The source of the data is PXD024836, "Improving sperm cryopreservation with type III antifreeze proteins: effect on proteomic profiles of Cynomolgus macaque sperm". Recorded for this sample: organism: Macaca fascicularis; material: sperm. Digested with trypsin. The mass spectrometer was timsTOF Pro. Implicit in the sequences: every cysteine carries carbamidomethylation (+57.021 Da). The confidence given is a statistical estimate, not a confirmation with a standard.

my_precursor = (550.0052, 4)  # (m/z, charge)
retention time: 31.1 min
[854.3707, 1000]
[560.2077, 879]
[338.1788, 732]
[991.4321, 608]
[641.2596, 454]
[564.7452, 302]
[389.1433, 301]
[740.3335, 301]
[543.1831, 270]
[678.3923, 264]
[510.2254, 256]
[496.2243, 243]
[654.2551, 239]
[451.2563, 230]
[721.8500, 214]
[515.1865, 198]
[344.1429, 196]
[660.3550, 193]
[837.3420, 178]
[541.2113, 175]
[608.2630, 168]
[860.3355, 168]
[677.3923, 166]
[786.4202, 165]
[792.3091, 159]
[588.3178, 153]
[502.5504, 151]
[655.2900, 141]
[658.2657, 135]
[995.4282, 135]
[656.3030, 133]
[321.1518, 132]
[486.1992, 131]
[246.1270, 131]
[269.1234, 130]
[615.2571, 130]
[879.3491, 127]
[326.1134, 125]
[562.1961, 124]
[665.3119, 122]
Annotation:
mz,ion
338.1788,y2
510.2254,y4
641.2596,y5
740.3335,y6
854.3707,y7
991.4321,y8
496.2243,y8++
564.7452,y9++
608.2630,y10++
389.1433,b3
560.2077,b5
321.1518,y2-NH3
837.3420,y7-NH3
543.1831,b5-NH3
246.1270,a2
269.1234,internal GNP
Peptide matches: {"CIDGNPVLLSHHNVMGDYR": "99%"}
PTMs: only the fixed ones
Monoisotopic mass: 2196.0204 Da
Error: -13.1 ppm
Share of listed intensity explained: 60%
Backbone bonds with an ion: 10 of 18
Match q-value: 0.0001
Measured neutral mass: 2195.992 Da
Termini: one end was not made by the enzyme